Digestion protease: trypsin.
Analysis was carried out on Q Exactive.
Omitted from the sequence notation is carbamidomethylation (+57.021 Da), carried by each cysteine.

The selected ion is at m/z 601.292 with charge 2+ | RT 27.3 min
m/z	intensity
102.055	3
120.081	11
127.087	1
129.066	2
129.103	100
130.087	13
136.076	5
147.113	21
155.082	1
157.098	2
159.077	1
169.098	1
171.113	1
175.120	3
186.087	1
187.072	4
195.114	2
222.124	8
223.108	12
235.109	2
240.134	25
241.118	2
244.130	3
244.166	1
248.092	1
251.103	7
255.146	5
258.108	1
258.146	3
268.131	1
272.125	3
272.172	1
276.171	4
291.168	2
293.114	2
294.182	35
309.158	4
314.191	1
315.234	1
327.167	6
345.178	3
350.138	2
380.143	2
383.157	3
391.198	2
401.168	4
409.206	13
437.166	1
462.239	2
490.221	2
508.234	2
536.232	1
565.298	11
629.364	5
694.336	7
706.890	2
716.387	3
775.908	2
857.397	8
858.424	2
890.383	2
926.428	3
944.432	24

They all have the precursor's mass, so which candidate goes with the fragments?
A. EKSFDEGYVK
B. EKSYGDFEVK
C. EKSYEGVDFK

Pick C, EKSYEGVDFK. Tally of matched b and y ions: 5 for A, 7 for B and 10 for C.

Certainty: 99%
Peak labels: y1 = 147.11, y2 = 294.18, y3 = 409.21, y5 = 565.30, y6 = 694.34, y7 = 857.40, y8 = 944.43, b2 = 258.15, b3 = 345.18, b4 = 508.23, y1-H2O = 129.10, y1-NH3 = 130.09, y2-H2O = 276.17, y3-H2O = 391.20, y8-H2O = 926.43, b2-H2O = 240.13, b2-NH3 = 241.12, b3-H2O = 327.17, b4-H2O = 490.22, b8-H2O = 890.38, a1 = 102.06, GV internal = 157.10, EG-CO internal = 159.08, EG internal = 187.07, SY-CO internal = 223.11, SY internal = 251.10, GVD internal = 272.13, YE internal = 293.11, SYE internal = 380.14, EGVD internal = 401.17, SYEG internal = 437.17, immonium F = 120.08, immonium Y = 136.08